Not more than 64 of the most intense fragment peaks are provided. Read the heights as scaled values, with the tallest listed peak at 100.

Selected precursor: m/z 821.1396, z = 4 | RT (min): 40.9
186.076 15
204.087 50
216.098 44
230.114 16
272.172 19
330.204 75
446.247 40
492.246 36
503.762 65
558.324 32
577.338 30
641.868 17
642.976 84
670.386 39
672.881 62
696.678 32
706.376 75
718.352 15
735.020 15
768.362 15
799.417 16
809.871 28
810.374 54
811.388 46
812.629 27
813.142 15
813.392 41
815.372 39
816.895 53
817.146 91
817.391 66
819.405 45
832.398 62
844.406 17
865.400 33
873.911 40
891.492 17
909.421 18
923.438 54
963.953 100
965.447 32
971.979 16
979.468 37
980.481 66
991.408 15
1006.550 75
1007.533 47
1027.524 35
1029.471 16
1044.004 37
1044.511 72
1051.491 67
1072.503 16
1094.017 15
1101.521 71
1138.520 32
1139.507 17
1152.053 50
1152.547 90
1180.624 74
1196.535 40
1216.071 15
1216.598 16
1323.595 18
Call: KTQTVC(+57.02)NFTDGALVQHQEW(+31.99)DGKESTITR - 85%
Formula: C138H217N41O50S; Mass error: -3.8 ppm; Bonds covered: 15 of 27; Protein match: Fatty acid-binding protein 5 (FABP5, Q01469); Residues: 82-109; Measured neutral mass: 3280.529 Da; Order not fixed by the main ion series: K1-V5, G11-A12, H16-E18, G21-K22, S24-R28
Assignments: y5 (577.338) | y6 (706.376) | y8 (891.492) | y8 2+ (446.247) | y9 2+ (503.762) | y13 2+ (809.871) | y14 2+ (873.911) | y15 2+ (923.438) | y18 2+ (1044.004) | y19 2+ (1101.521) | y20 2+ (1152.053) | y20 3+ (768.362) | y21 3+ (817.391) | b5 (558.324) | b6 (718.352) | b7 (832.398) | b8 (979.468) | b12 (1323.595) | b18 2+ (1029.471) | b19 2+ (1138.520) | y14-NH3 2+ (865.400) | y21-H2O 2+ (1216.598) | b7-NH3 (815.372) | precursor-NH3 4+ (816.895) | y13 2+ isotope (810.374) | precursor-NH3 4+ isotope (817.146) | y18 2+ isotope (1044.511) | y20 2+ isotope (1152.547)

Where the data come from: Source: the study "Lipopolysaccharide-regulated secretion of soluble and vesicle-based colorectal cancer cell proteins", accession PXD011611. Origin (species): Homo sapiens. Recorded for this sample: health: colorectal cancer. Enzymatic digestion was performed using trypsin. The instrument in this experiment was Q Exactive; ions were fragmented by HCD.